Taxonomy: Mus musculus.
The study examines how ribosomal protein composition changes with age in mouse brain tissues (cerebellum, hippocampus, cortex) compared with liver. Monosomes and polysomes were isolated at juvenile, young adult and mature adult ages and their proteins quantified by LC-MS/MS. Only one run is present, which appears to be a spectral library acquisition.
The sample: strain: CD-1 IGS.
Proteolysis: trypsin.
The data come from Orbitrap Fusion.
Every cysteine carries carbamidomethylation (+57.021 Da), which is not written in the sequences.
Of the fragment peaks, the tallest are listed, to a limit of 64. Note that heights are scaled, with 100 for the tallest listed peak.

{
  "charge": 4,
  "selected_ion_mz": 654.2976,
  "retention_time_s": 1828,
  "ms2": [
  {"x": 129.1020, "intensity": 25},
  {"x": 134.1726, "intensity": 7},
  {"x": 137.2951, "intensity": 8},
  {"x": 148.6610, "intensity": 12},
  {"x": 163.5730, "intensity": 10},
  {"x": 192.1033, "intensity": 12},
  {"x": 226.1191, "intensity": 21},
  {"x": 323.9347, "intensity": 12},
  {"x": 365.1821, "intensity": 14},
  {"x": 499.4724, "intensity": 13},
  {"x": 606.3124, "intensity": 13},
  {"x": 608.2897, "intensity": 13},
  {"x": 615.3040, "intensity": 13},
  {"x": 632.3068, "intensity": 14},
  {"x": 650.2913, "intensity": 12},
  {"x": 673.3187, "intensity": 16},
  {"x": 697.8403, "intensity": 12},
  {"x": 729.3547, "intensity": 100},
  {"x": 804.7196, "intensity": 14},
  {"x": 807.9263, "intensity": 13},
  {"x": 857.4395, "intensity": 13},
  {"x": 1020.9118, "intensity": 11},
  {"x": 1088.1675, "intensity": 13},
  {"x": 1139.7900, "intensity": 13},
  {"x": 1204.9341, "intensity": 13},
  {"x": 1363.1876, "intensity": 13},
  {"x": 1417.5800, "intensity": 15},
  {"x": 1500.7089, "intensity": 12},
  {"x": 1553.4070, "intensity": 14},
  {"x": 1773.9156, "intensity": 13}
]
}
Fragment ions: y6 at 632.31 | y7 at 729.35 | y7++ at 365.18 | y8 at 857.44 | y11++ at 615.30 | y21+++ at 804.72 | y1-H2O at 129.10 | b6-CH4SO at 650.29
Suggested sequence: DSVM[Oxidation]HQKDEALDEENKPGGQQDK
Posterior probability: 0.60
Competing matches: none of these (0.40)